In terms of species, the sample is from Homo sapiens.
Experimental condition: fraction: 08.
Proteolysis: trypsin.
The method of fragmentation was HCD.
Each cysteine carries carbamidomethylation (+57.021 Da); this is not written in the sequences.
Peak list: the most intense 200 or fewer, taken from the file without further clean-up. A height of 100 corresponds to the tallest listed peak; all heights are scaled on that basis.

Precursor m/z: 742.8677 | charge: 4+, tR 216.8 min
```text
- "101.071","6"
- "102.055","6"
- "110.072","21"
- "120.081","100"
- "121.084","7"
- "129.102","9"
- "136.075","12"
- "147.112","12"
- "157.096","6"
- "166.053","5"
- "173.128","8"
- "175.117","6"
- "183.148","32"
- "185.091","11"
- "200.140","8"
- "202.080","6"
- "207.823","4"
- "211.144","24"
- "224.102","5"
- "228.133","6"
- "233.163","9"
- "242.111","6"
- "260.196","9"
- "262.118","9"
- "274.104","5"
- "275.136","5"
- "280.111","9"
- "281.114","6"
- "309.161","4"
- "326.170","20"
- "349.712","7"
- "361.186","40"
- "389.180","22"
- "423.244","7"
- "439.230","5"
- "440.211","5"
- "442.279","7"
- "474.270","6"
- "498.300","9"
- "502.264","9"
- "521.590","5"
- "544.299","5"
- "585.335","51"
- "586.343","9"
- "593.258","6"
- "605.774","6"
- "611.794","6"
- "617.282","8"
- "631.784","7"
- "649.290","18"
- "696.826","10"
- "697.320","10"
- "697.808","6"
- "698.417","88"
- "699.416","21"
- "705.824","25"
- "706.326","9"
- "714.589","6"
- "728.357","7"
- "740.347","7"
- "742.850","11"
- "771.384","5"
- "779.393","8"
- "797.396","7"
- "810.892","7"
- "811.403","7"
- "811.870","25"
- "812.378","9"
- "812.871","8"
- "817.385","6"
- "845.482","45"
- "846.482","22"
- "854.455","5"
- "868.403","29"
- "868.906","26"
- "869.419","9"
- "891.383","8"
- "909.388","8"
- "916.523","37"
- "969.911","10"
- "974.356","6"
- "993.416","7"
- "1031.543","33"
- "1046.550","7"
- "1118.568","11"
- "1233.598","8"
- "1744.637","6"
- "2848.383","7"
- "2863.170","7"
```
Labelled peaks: 120.081 F immonium, 698.417 y6, 585.335 y5, 845.482 y7, 916.523 y8, 1031.543 y9, 183.148 a2, 868.403 b16++, 868.906 b16++ M+1, 705.824 b13++, 211.144 b2, 846.482 y7 M+1, 389.180 internal PSGF, 699.416 y6 M+1, 110.072 H immonium, 326.170 internal PLD, 147.112 y1, 185.091 internal PS, 1118.568 y10, 696.826 b13-H2O++, 586.343 y5 M+1, 502.264 b5, 260.196 y2, 498.300 y4, 129.102 y1-H2O, 706.326 b13++ M+1, 779.393 y14++, 1233.598 y22++, 121.084 F immonium M+1, 423.244 y7++, 810.892 b15++, 349.712 y6++, 157.096 internal PS-CO, 242.111 internal PSG, 102.055 E immonium, 202.080 internal NS, 611.794 b11++, 474.270 a5, 439.230 internal LSTH, 224.102 internal PSG-H2O, 440.211 internal PLDN, 274.104 internal SDA
Top hit: IPSGFPIEDHETSPLDNSDAFLSTHLK selected as M+1, probability 90%
Modifications: none | Formula: C132H199N33O45 | Matched intensity: 67% | Backbone bonds with an ion: 15 of 26 | Protein's organism: Homo sapiens | Observed mass: 2967.442 Da (M+1 peak) | Residues whose order the peaks leave open: I1-P2, S3-F5, P6-E11, T12-S13, P14-L15, T24-H25